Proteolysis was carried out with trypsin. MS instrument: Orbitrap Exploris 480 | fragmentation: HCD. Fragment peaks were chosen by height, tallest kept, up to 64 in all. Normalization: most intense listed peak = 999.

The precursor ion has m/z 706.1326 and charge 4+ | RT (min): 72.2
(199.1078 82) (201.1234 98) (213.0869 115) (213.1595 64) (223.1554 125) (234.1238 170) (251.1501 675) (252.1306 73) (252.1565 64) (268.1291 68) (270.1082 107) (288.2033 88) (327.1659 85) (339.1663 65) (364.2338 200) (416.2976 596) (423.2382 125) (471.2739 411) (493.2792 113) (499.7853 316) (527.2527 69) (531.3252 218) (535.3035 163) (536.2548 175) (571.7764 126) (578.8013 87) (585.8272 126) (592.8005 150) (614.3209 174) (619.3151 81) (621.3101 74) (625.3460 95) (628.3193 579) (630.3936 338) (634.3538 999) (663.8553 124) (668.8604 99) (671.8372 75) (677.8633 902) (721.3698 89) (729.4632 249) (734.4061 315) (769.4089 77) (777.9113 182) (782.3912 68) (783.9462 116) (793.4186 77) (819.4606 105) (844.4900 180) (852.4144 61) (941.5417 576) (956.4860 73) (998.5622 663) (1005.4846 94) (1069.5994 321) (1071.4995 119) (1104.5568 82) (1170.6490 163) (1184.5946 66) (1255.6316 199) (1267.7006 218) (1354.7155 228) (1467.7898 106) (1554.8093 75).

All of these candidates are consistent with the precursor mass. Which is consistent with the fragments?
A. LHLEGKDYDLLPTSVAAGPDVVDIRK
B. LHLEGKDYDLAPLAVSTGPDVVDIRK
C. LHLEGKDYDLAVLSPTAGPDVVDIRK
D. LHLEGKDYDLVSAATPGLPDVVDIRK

The answer is C.

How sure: 0.99
Peak labels: {"199.11": "internal PT", "201.12": "internal LS", "213.09": "internal PD", "213.16": "internal VL", "223.16": "a2", "251.15": "b2", "270.11": "internal GPD", "327.17": "internal PTAG", "364.23": "b3", "416.30": "y3", "423.24": "y12³⁺", "471.27": "y8²⁺", "493.28": "b4", "499.79": "y9²⁺", "527.25": "b9-H2O²⁺", "531.33": "y4", "535.30": "y10²⁺", "536.25": "b9²⁺", "585.83": "y11²⁺", "592.80": "b10²⁺", "619.32": "b11-H2O²⁺", "625.35": "y12-H2O²⁺", "628.32": "b11²⁺", "630.39": "y5", "634.35": "y12²⁺", "677.86": "y25⁴⁺", "729.46": "y6", "777.91": "b14²⁺", "783.95": "y15²⁺", "793.42": "b7", "819.46": "y16²⁺", "844.49": "y7", "941.54": "y8", "956.49": "b8", "998.56": "y9", "1069.60": "y10", "1170.65": "y11", "1184.59": "b10", "1255.63": "b11", "1267.70": "y12", "1467.79": "b13", "1554.81": "b14"}